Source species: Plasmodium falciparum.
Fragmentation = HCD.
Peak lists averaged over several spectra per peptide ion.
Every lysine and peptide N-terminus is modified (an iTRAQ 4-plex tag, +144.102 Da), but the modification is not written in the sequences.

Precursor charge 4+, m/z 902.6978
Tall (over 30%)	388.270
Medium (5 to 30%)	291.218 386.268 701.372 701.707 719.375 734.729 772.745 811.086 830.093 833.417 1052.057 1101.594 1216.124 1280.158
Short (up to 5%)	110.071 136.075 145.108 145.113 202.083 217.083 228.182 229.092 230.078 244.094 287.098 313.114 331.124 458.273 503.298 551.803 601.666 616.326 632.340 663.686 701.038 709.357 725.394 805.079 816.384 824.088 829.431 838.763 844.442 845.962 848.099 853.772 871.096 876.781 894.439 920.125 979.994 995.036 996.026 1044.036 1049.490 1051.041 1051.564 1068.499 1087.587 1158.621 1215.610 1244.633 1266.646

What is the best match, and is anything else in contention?
LAEKEENEGEKLGENVNDGASENSEDPK [firm]

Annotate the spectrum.
145.108: tag ion
202.083: NS internal
217.083: SE internal
230.078: ND internal
244.094: EN internal
287.098: NDG internal
291.218: y1
313.114: SEN-H2O internal
331.124: SEN internal
388.270: y2
458.273: b3
503.298: y3
551.803: b7²⁺
601.666: b12³⁺
616.326: b8²⁺
632.340: y4
663.686: b14³⁺
701.372: y5-H2O
701.707: b15³⁺
709.357: b10²⁺
719.375: y5
734.729: b16³⁺
772.745: b17³⁺
811.086: b18³⁺
816.384: y6-NH3
830.093: b19³⁺
833.417: y6
853.772: b20³⁺
995.036: b14²⁺
1049.490: y8
1052.057: b15²⁺
1101.594: b16²⁺
1158.621: b17²⁺
1216.124: b18²⁺
1244.633: b19²⁺
1280.158: b20²⁺

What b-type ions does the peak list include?
b3, b7, b8, b10, b12, b14, b15, b16, b17, b18, b19 and b20.

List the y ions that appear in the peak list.
y1, y2, y3, y4, y5, y6 and y8.

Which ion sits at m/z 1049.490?
m/z: 1049.490 | Ion: y8 | Description: the last 8 residues (SENSEDPK), charge 1+